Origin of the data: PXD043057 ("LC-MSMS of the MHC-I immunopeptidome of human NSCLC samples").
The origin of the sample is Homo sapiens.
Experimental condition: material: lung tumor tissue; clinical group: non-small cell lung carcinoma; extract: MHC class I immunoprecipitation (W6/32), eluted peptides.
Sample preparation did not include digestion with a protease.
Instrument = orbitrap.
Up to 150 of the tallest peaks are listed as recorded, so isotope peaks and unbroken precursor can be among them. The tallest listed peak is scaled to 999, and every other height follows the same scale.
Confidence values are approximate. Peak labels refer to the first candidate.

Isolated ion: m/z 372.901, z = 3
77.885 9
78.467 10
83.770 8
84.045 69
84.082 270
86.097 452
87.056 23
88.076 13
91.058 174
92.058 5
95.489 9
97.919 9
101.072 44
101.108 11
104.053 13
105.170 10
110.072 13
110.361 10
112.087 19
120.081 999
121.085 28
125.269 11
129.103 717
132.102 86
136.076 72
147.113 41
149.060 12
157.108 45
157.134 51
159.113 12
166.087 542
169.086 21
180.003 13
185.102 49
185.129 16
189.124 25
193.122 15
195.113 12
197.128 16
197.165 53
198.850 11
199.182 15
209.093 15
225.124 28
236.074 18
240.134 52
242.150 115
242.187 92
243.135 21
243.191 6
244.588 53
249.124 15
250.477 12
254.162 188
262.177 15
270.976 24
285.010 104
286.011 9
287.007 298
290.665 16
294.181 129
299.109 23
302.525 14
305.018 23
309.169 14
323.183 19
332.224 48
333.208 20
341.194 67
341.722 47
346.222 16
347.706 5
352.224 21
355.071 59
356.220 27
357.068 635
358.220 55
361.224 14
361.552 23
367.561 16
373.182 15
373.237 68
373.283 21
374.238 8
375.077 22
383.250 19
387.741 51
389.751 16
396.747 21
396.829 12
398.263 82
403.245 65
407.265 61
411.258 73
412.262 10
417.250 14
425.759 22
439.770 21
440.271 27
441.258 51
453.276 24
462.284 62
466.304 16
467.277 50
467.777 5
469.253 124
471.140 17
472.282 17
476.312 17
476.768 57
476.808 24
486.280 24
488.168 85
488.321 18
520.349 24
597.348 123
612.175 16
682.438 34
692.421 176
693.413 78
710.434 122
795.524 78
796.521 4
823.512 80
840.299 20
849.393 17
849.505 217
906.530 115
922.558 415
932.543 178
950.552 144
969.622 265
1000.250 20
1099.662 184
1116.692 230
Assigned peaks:
y1+: 166.087
y2+: 294.181
y3+: 407.265
y4+: 520.349
b2+: 254.162
b3+: 341.194
b4+: 469.253
b5+: 597.348
b6+: 710.434
b7+: 823.512
b8++: 476.312
y8-NH3++: 472.282
b3-H2O+: 323.183
b5-NH3++: 290.665
b6-H2O+: 692.421
b6-NH3+: 693.413
a4+: 441.258
a6+: 682.438
a7+: 795.524
parent+: 1116.692
imm Q-NH3: 84.045
imm K-NH3: 84.082
imm L/I: 86.097
imm Q: 101.072
imm K: 101.108
imm R-NH3: 112.087
imm F: 120.081
imm F 13C: 121.085
a7+ 13C: 796.521
Top candidate: RPSQKLLKF
ID confidence: 0.99
Modifications: none; Elemental formula: C52H89N15O12; Matched intensity: 40%; Cleavages seen: 7 of 8; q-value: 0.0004; Order not fixed by the main ion series: R1-P2